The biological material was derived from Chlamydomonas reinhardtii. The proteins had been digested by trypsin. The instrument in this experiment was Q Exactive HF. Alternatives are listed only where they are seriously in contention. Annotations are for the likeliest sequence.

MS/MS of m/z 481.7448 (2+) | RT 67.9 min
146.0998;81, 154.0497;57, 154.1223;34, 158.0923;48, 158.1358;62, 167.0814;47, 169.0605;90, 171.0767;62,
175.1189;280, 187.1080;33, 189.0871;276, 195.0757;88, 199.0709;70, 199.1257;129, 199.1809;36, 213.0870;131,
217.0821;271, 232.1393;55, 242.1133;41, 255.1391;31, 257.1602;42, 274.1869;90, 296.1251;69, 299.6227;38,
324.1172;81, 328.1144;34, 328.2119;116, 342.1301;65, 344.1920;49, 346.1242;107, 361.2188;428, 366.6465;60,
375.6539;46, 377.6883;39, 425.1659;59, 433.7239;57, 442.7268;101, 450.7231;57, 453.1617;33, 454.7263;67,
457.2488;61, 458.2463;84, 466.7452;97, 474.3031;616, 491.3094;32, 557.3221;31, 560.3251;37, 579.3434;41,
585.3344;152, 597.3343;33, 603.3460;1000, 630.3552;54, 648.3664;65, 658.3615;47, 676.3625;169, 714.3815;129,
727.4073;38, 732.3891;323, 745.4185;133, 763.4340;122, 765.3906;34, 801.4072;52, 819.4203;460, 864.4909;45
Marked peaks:
- y_1, 175.1189
- y_2, 274.1869
- y_3, 361.2188
- y_4, 474.3031
- y_5, 603.3460
- y_6, 732.3891
- y_7, 819.4203
- y_1-NH3, 158.0923
- y_2-NH3, 257.1602
- y_3-NH3, 344.1920
- y_5-H2O, 585.3344
- y_6-H2O, 714.3815
- y_7-H2O, 801.4072
- b_2-H2O, 213.0870
- b_3-H2O, 342.1301
- int SV, 187.1080
- int SE-CO, 189.0871
- int SE-H2O, 199.0709
- int SE, 217.0821
- int SEE-H2O, 328.1144
- int SEE, 346.1242
Peptide candidates: {"[Acetyl]-TSEELSVR": 0.99}
Formula: C39H67N11O17
Error: +3.5 ppm
Cleavages seen: 7 of 7
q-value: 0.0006
Protein: Glucosamine 6-phosphate N-acetyltransferase (CHLRE_12g560200v5, A8JHQ6)
Protein's organism: Chlamydomonas reinhardtii
Measured neutral mass: 961.475 Da
Order not shown by the fragments: none